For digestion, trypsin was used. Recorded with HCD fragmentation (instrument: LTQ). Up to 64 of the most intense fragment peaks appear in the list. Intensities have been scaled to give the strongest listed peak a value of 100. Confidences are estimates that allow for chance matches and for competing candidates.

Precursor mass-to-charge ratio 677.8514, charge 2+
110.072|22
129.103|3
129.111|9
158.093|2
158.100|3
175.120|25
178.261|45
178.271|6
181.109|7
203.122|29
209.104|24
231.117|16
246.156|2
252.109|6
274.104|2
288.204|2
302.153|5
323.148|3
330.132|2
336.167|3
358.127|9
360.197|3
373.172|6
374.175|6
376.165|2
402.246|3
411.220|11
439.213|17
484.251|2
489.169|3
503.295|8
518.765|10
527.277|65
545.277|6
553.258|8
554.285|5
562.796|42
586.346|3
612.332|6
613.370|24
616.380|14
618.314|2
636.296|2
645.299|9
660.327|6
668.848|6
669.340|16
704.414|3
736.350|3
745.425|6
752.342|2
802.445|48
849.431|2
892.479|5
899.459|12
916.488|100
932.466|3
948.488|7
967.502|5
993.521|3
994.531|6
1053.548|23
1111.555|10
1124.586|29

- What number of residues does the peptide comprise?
  The peptide has 12 residues.

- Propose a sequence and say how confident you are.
  1. MVAHNGEINTLR | 99%

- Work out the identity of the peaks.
  916.49 y8, 527.28 y9++, 802.45 y7, 562.80 y10++, 203.12 a2, 1124.59 y10, 175.12 y1, 209.10 int. AH, 1053.55 y9, 110.07 H immonium, 439.21 b4, 669.34 precursor-NH3++, 231.12 b2, 616.38 y5, 899.46 y8-NH3, 411.22 a4, 518.77 y9-NH3++, 503.30 y4, 553.26 b5, 181.11 int. AH-CO, 668.85 precursor-H2O++, 612.33 y11++, 745.43 y6, 252.11 int. HN, 554.29 y10-NH3++, 302.15 b3, 323.15 int. AHN, 158.09 y1-NH3, 288.20 y2